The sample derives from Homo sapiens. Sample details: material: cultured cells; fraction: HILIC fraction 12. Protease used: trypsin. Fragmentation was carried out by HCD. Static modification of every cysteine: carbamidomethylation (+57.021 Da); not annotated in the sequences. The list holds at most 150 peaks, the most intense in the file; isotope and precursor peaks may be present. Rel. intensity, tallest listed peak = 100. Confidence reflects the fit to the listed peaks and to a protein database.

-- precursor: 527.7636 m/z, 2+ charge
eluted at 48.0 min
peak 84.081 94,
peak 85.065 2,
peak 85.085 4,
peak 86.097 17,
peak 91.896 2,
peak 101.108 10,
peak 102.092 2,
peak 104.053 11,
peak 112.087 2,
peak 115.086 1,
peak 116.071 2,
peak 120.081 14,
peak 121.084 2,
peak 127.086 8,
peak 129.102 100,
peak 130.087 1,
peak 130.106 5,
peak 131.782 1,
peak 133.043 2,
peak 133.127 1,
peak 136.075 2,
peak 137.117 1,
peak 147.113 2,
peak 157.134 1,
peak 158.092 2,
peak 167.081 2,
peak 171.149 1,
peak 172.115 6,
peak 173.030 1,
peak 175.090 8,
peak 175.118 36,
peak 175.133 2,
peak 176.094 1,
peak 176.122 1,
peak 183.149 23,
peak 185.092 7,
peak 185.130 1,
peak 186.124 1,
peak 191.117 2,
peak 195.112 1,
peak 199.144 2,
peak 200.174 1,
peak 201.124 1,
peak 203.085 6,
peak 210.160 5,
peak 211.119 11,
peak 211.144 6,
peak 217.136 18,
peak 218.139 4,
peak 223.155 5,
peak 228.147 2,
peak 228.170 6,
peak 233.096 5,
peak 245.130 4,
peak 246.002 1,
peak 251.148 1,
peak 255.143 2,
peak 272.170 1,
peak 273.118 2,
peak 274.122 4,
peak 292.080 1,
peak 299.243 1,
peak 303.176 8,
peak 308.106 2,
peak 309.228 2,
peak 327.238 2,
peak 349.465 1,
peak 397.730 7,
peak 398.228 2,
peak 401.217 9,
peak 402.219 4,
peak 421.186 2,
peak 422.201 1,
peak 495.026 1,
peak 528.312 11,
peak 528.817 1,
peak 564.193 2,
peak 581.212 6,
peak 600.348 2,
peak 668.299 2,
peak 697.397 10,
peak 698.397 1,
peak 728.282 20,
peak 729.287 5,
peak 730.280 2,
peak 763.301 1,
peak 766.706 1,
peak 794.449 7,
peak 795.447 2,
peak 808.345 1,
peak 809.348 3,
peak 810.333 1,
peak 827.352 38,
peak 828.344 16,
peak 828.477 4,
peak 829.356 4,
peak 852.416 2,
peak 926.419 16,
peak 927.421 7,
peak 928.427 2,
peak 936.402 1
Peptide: KVVFCMDR
Estimated confidence: 0.99
Formula: C45H75N13O12S2; Calculated mass: 1053.5100 Da; Intensity explained: 45%; Bonds covered: 6 of 7; Protein's organism: Homo sapiens; Order not fixed by the main ion series: M6-D7
Ions assigned:
immonium K-NH3	84.081
y6	827.352
y1	175.118
y5	728.282
y7	926.419
immonium F	120.081
immonium M	104.053
a1	101.108
y7 isotope	927.421
b2-NH3	211.144
b2	228.170
y4	581.212
y5 isotope	729.287
b2-H2O	210.160
immonium K-NH3 isotope	85.085
y6-H2O	809.348
immonium C(cam)	133.043
immonium R-NH3	112.087
b3-H2O	309.228
y1-NH3	158.092
y3	421.186
y4-NH3	564.193
b3	327.238
y7 2nd isotope	928.427
y2-NH3	273.118
immonium F isotope	121.084
a3	299.243
y1 isotope	176.122
y6-NH3	810.333
a2	200.174